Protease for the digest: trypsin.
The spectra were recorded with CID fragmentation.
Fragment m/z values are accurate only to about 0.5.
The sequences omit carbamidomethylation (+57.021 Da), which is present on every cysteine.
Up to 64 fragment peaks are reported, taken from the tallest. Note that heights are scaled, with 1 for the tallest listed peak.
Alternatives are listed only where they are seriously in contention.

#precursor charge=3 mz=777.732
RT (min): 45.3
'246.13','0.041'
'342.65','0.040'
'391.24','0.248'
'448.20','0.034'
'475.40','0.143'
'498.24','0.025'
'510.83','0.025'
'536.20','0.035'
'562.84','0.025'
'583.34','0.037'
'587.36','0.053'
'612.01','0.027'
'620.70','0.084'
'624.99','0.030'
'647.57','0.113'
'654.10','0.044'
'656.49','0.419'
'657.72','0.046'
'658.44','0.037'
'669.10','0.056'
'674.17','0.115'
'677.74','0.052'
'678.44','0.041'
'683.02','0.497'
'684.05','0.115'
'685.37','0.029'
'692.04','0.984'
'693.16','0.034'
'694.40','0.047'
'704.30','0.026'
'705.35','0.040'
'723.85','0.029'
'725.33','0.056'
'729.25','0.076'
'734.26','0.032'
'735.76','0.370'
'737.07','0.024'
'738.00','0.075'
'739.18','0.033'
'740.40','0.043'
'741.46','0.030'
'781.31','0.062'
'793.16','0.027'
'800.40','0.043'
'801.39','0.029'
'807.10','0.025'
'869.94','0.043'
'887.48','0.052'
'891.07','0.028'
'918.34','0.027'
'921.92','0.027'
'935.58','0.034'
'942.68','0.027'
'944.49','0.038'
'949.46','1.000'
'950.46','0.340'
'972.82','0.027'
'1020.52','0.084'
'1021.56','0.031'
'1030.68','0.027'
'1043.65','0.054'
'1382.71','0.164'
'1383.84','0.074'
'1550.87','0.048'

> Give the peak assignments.
y2 246.13, y5 587.36, y6 2+ 342.65, y7 781.31, y7 2+ 391.24, y9 949.46, y9 2+ 475.40, y10 1020.52, y10 2+ 510.83, y14 2+ 694.40, y20 2+ 942.68, b4 448.20, b6 658.44, b7 729.25, b8 800.40, b9 887.48, b10 944.49, b13 2+ 620.70, b14 2+ 656.49, b15 1382.71, b15 2+ 692.04, b16 2+ 740.40, b17 1550.87, b22 2+ 1043.65, b14-H2O 2+ 647.57, b15-H2O 2+ 683.02, y9 M+1 950.46, y10 M+1 1021.56, b15 M+1 1383.84

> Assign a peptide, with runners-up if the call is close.
RGSFPLAASGPAQAAPAPPPEDAR [confident, 99%]

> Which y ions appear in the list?
y2, y5, y6, y7, y9, y10, y14 and y20.

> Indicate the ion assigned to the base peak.
The peak at m/z 949.46 comes from y9, that is, the last 9 residues (PAPPPEDAR), charge 1+.

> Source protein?
Polyisoprenoid diphosphate/phosphate phosphohydrolase PLPP6 (Plpp6, Q9D4F2, Mus musculus), residues 65 to 88.